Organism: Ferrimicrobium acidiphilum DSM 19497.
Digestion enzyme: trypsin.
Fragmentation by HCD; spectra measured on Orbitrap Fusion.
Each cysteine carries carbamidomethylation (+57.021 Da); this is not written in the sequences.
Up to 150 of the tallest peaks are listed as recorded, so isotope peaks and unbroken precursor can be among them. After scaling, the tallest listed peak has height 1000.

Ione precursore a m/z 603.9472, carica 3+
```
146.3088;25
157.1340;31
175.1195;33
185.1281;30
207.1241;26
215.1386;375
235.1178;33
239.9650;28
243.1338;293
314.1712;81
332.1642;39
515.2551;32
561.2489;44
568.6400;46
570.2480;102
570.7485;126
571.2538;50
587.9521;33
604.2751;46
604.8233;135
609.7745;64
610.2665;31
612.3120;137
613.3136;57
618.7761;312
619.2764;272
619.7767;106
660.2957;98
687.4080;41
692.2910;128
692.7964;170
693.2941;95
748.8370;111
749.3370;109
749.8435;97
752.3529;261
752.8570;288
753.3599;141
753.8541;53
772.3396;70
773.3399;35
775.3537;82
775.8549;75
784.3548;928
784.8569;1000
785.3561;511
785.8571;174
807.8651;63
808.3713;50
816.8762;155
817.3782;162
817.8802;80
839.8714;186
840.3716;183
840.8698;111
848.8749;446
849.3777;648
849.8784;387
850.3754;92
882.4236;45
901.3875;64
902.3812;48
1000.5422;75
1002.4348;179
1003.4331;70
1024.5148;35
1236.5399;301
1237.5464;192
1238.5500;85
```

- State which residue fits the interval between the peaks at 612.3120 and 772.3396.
  The spacing of 160.0276 matches cysteine (C) with carbamidomethylation, whose residue mass is 160.0306.

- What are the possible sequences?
  IEAIM(+15.99)PHTECPPNER
ID confidence: near certain

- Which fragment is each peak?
  y13(2+) isotope 784.8569, y13(2+) 784.3548, y14(2+) isotope 849.3777, y13(2+) 2nd isotope 785.3561, y14(2+) 848.8749, y14(2+) 2nd isotope 849.8784, a2 215.1386, y10(2+) 618.7761, y10 1236.5399, b2 243.1338, y13-CH4SO(2+) isotope 752.8570, y10(2+) isotope 619.2764, y13-CH4SO(2+) 752.3529, y10 isotope 1237.5464, y14-H2O(2+) 839.8714, y14-H2O(2+) isotope 840.3716, y8 1002.4348, y13(2+) 3rd isotope 785.8571, y11(2+) isotope 692.7964, y14-CH4SO(2+) isotope 817.3782, y14-CH4SO(2+) 816.8762, y13-CH4SO(2+) 2nd isotope 753.3599, y5 612.3120, y11(2+) 692.2910, y9(2+) isotope 570.7485, y14-H2O(2+) 2nd isotope 840.8698, y12(2+) 748.8370, y12(2+) isotope 749.3370, y10(2+) 2nd isotope 619.7767, y9(2+) 570.2480, y11-CH4SO(2+) 660.2957, y12(2+) 2nd isotope 749.8435, y11(2+) 2nd isotope 693.2941, y14(2+) 3rd isotope 850.3754, y10 2nd isotope 1238.5500, y13-H2O(2+) 775.3537, b3 314.1712, y14-CH4SO(2+) 2nd isotope 817.8802, y13-H2O(2+) isotope 775.8549, y8 isotope 1003.4331, y6 772.3396, y7 901.3875, y10-H2O(2+) 609.7745, y5 isotope 613.3136, y9(2+) 2nd isotope 571.2538, y9-H2O(2+) 561.2489, AIM(+15.99) internal 332.1642, y6 isotope 773.3399, y1 175.1195, PH internal 235.1178, y4 515.2551, y10-NH3(2+) 610.2665, AI-CO internal 157.1340, AI internal 185.1281, PH-CO internal 207.1241

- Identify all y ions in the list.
  y1, y4, y5, y6, y7, y8, y9, y10, y11, y12, y13 and y14.

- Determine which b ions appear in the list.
  b2 and b3.